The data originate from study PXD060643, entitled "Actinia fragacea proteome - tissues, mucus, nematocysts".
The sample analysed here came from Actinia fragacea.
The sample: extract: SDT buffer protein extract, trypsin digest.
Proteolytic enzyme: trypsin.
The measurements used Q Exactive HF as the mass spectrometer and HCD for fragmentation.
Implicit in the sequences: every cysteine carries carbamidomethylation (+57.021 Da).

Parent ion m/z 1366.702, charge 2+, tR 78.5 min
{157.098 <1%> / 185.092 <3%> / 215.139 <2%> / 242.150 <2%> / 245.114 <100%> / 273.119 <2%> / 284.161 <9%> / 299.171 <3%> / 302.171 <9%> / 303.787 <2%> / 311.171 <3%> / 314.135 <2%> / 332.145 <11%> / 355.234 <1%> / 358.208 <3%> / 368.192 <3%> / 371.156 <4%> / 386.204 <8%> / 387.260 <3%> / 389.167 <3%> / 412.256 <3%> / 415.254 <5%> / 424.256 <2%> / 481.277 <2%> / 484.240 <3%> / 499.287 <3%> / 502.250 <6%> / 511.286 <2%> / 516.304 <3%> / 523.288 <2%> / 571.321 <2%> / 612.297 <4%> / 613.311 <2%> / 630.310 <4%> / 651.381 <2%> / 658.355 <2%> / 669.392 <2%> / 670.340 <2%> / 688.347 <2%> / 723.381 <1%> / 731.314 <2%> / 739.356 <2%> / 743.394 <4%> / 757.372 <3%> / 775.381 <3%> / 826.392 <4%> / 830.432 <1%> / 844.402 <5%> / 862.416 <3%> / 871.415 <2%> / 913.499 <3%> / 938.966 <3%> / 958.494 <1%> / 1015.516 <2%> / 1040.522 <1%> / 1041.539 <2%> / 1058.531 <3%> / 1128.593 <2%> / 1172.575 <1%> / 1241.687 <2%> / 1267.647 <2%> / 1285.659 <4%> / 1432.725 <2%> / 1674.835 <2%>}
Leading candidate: STLITDGSSPVNLFSTAQGLIGALGSPE
Match confidence: confident
Modified residues: none
Cleavages seen: 17 of 27
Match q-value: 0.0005
Protein: Major vault protein (LOC116290889, A0A6P8HMK9)
Protein positions: 846-873
Measured neutral mass: 2731.389 Da
Residues the ladder does not order: S1-L3, D6-G7, P10-V11, S15-Q18, G19-L20, G22-A23, P27-E28
Marked peaks: 245.11: y2 | 332.15: y3 | 389.17: y4 | 502.25: y5 | 630.31: y7 | 743.39: y8 | 913.50: y10 | 302.17: b3 | 415.25: b4 | 516.30: b5 | 688.35: b7 | 775.38: b8 | 862.42: b9 | 1058.53: b11 | 1172.58: b12 | 1285.66: b13 | 1432.73: b14 | 314.14: y3-18 | 371.16: y4-18 | 484.24: y5-18 | 612.30: y7-18 | 284.16: b3-18 | 613.31: b6-18 | 670.34: b7-18 | 757.37: b8-18 | 844.40: b9-18 | 1040.52: b11-18 | 1267.65: b13-18 | 1674.84: b17-17 | 387.26: a4 | 157.10: internal SP-28 | 185.09: internal SP | 215.14: internal TL | 242.15: internal IGA | 299.17: internal QGL | 311.17: internal PVN | 355.23: internal LIGA | 412.26: internal QGLI | 424.26: internal PVNL | 571.32: internal PVNLF | 658.36: internal PVNLFS